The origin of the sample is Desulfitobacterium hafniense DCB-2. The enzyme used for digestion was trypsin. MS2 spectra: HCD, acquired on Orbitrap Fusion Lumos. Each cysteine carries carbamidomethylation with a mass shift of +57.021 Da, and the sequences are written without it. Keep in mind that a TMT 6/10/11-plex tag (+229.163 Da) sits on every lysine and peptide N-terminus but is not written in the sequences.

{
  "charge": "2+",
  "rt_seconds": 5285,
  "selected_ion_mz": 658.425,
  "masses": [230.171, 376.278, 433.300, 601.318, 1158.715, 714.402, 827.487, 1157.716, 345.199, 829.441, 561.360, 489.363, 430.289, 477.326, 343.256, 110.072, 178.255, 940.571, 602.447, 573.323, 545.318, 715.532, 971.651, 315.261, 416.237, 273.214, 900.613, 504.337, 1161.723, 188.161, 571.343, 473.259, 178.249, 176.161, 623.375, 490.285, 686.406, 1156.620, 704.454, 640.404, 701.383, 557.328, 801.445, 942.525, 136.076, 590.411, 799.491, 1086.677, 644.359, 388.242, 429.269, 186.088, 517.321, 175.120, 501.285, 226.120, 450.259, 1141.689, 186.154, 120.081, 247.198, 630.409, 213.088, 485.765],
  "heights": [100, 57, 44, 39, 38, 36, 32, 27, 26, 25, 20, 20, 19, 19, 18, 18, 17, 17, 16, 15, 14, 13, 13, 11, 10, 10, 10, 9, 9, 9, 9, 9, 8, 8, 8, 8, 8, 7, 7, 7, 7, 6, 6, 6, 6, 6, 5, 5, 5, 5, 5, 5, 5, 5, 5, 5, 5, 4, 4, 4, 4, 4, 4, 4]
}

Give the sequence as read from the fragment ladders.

A precursor at m/z 658.425 with charge 2+ means a neutral mass of 1314.835 Da.

Here is the y series, read from the C-terminus and starting from water plus a proton (19.018):
y1 376.278: +357.260 = K(+229.16)
y2 489.363: +113.085 = L/I
y3 602.447: +113.084 = L/I
y4 715.532: +113.085 = L/I
y6 900.613: +185.081 = a gap that fits A + N, or G + Q (order open)
y7 971.651: +71.038 = A
Last y ion to MH+: 344.19 = D with the terminal +229.16

The b ladder begins at 1.007 (a proton) and is read from the N-terminus:
b1 345.199: +344.192 = D with the terminal +229.16
b2 416.237: +71.038 = A
b3 473.259: +57.022 = G
b4 601.318: +128.059 = Q
b5 714.402: +113.084 = L/I
b6 827.487: +113.085 = L/I
b7 940.571: +113.084 = L/I
From: last b ion; to: whole peptide (MH+ - H2O); difference: 357.26 = K(+229.16)

The matching peptide is DAGQLLLK; 1314.828 Da is its calculated mass. These steps cannot tell L from I.

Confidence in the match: firm
Peak annotations:
  376.278 y1+
  489.363 y2+
  602.447 y3+
  715.532 y4+
  900.613 y6+
  971.651 y7+
  345.199 b1+
  416.237 b2+
  473.259 b3+
  601.318 b4+
  714.402 b5+
  827.487 b6+
  940.571 b7+
  388.242 a2+
  573.323 a4+
  686.406 a5+
  799.491 a6+
  230.171 tag ion